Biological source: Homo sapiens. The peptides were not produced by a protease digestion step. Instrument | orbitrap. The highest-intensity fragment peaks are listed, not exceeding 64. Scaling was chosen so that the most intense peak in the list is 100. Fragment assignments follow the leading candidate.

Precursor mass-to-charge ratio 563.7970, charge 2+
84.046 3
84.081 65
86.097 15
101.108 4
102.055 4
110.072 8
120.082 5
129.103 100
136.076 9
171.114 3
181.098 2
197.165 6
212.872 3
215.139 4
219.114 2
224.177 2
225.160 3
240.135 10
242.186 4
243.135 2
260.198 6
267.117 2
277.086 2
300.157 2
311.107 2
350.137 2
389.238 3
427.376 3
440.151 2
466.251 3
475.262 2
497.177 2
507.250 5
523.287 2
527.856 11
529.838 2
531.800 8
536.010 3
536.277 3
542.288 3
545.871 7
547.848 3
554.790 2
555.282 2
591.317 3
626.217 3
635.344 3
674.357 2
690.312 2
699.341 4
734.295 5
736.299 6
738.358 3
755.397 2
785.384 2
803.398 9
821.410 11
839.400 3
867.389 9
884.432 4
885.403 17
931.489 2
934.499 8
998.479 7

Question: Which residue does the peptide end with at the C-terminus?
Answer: Leucine or isoleucine, i.e. L/I.

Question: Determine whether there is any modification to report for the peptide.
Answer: Yes. What should be reported: oxidation on M6.

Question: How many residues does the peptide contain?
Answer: Residues: 9.

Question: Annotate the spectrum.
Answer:
| m/z | ion |
|---|---|
| 260.198 | y2 +KL |
| 389.238 | y3 +E |
| 536.277 | y4 +M(+15.99) |
| 699.341 | y5 +Y |
| 885.403 | y7 +GE |
| 998.479 | y8 +L |
| 242.186 | b2 +KL |
| 591.317 | b5 +GEY |
| 738.358 | b6 +M(+15.99) |
| 867.389 | b7 +E |
| 635.344 | y5-CH4SO |
| 821.410 | y7-CH4SO |
| 224.177 | b2-H2O |
| 225.160 | b2-NH3 |
| 674.357 | b6-CH4SO |
| 803.398 | b7-CH4SO |
| 931.489 | b8-CH4SO |
| 101.108 | a1 |
| 839.400 | a7 |
| 531.800 | p-CH4SO²⁺ |
| 554.790 | p-H2O²⁺ |
| 555.282 | p-NH3²⁺ |
| 300.157 | internal-LGE |
| 350.137 | internal-GEY |
| 440.151 | internal-EYM(+15.99) |
| 84.046 | imm. E-H2O |
| 84.081 | imm. K-NH3 |
| 86.097 | imm. L/I |
| 102.055 | imm. E |
| 136.076 | imm. Y |

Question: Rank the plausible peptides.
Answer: KLGEYM(+15.99)EKL (confident, 99%)